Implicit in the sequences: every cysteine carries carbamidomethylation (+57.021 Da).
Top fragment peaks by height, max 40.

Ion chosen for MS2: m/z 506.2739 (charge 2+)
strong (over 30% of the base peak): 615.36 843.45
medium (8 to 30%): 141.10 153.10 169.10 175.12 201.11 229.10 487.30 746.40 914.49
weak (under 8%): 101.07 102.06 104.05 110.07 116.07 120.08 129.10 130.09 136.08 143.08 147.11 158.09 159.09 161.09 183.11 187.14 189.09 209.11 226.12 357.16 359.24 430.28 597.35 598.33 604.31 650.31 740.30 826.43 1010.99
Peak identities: y8 at 843.45 | y6 at 615.36 | y7 at 746.40 | a2 at 141.10 | y5 at 487.30 | PM-CO internal at 201.11 | b2 at 169.10 | y9 at 914.49 | PM internal at 229.10 | y1 at 175.12 | y6-NH3 at 598.33 | PMQ internal at 357.16 | y8-NH3 at 826.43 | Imm-Q at 101.07 | y4 at 430.28 | Imm-M at 104.05 | AA internal at 143.08 | y1-NH3 at 158.09 | y3 at 359.24
Match: PAPMQGAALR [confident, 99%]
Elemental formula: C43H74N14O12S | Explained intensity: 82% | Protein: Sodium stibogluconate resistance protein (Tb07.27E10.660, Q57ZF5) | Species: Trypanosoma brucei | Observed mass: 1010.533 Da | Specificity: one end was not made by the enzyme

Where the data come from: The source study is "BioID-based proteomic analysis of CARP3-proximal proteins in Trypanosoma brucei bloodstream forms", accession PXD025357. The sample analysed here came from Trypanosoma brucei. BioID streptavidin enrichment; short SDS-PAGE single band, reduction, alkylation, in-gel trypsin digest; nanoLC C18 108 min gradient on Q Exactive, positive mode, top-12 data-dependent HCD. Experimental condition: material: cells; time: bloodstream form. The proteins underwent trypsin digestion. The instrument in this experiment was Q Exactive. Peaks come from MaxQuant's processed lists, in which most multiply charged fragments are given as 1+.